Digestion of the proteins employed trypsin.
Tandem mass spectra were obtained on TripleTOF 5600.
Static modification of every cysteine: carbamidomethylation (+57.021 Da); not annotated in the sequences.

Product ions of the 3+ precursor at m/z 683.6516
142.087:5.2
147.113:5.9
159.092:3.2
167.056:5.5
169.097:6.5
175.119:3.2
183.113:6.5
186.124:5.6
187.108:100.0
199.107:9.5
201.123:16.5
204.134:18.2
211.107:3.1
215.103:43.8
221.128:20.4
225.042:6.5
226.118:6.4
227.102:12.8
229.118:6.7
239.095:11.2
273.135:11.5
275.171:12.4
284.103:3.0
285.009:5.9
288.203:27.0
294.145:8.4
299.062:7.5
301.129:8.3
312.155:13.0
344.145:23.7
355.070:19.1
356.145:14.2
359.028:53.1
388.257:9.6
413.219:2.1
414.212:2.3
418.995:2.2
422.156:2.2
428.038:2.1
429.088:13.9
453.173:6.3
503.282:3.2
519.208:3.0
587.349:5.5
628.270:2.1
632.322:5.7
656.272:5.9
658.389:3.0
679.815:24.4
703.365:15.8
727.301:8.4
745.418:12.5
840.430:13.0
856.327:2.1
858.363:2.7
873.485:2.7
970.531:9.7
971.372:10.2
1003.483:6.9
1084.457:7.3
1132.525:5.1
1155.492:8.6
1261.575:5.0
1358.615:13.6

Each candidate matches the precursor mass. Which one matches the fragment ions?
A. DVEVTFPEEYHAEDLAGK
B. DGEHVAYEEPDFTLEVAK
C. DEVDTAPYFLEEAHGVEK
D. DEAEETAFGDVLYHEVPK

A - DVEVTFPEEYHAEDLAGK. Matching the b and y ions to the spectrum gives 15 for A, 1 for B, 2 for C and 1 for D.

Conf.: 0.99
Peak assignments: y1+ (147.113) | int VT-H2O (183.113) | y2-H2O+ (186.124) | a2+ (187.108) | int PE-CO (199.107) | int VT (201.123) | y2+ (204.134) | int VE-H2O (211.107) | b2+ (215.103) | int PE (227.102) | int VE (229.118) | int YH-CO (273.135) | y3+ (275.171) | int YH (301.129) | b3+ (344.145) | int PEE (356.145) | y4+ (388.257) | int EEY (422.156) | int HAED (453.173) | y5+ (503.282) | int PEEY (519.208) | y6+ (632.322) | int PEEYH (656.272) | y12++ (679.815) | y7+ (703.365) | int PEEYHA (727.301) | y8+ (840.430) | y9+ (1003.483) | y10+ (1132.525) | y11+ (1261.575) | y12+ (1358.615)